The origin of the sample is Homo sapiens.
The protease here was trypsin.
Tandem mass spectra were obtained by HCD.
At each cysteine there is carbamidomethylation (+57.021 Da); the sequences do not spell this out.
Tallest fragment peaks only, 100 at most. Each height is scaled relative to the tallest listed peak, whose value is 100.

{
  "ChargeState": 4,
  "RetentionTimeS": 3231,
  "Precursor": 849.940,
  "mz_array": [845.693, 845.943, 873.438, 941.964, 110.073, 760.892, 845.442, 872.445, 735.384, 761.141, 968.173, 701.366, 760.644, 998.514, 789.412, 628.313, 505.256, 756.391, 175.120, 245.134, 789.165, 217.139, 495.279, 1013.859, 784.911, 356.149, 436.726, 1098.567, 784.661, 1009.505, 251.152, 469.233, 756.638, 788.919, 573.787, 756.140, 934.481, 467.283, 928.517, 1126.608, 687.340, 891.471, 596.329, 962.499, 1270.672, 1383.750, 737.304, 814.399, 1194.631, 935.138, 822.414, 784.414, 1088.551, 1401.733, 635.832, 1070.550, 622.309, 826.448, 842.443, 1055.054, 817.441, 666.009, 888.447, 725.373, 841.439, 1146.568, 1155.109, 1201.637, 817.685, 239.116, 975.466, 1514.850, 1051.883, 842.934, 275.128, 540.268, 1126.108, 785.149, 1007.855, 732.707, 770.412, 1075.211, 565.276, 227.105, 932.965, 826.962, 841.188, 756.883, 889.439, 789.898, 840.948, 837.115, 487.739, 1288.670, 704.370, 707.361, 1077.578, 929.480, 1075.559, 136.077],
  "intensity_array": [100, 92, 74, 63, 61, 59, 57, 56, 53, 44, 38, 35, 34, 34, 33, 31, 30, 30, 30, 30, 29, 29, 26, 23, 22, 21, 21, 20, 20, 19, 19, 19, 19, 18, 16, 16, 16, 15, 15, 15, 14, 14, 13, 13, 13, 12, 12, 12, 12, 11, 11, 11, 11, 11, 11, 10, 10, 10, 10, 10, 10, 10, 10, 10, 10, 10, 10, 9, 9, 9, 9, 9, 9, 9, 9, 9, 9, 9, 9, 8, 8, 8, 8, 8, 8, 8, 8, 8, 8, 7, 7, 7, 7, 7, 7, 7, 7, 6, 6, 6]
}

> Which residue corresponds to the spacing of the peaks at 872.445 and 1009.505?
The residue mass of histidine (H) is 137.059, which matches the gap of 137.060.

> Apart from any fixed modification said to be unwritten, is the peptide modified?
None to report.

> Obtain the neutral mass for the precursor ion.
Subtract 1.00728 from the m/z and multiply the result by 4: 3395.731 Da.

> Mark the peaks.
175.120 y1
565.276 y4
735.384 y6
872.445 y7
436.726 y7^2
1009.505 y8
505.256 y8^2
1146.568 y9
573.787 y9^2
701.366 y12^2
873.438 y15^2
941.964 y16^2
628.313 y16^3
1055.054 y18^2
1098.567 y19^2
732.707 y19^3
1155.109 y20^2
770.412 y20^3
837.115 y22^3
891.471 y23^3
934.481 y24^3
968.173 y25^3
1013.859 y26^3
760.644 y26^4
245.134 b2
495.279 b4
596.329 b5
725.373 b6
888.447 b7
975.466 b8
1088.551 b9
1201.637 b10
1288.670 b11
1514.850 b13
826.448 b14^2
998.514 b17^2
666.009 b17^3
1126.108 b20^2
1194.631 b21^2
842.443 b22^3
814.399 y14-17^2
932.965 y16-18^2
707.361 b6-18
1070.550 b9-18
1270.672 b11-18
635.832 b11-18^2
1383.750 b12-18
817.441 b14-18^2
217.139 a2
467.283 a4
845.442 p-18^4
845.693 p-17^4
239.116 int. HT
251.152 int. LH
275.128 int. HH
110.073 imm. H
136.077 imm. Y
760.892 y26^4 iso1
761.141 y26^4 iso2
845.943 p-17^4 iso1
1126.608 b20^2 iso1

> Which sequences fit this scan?
MLLHTEYSLLSLLHTQDGVVHHHGLFQDR
Probability: 0.99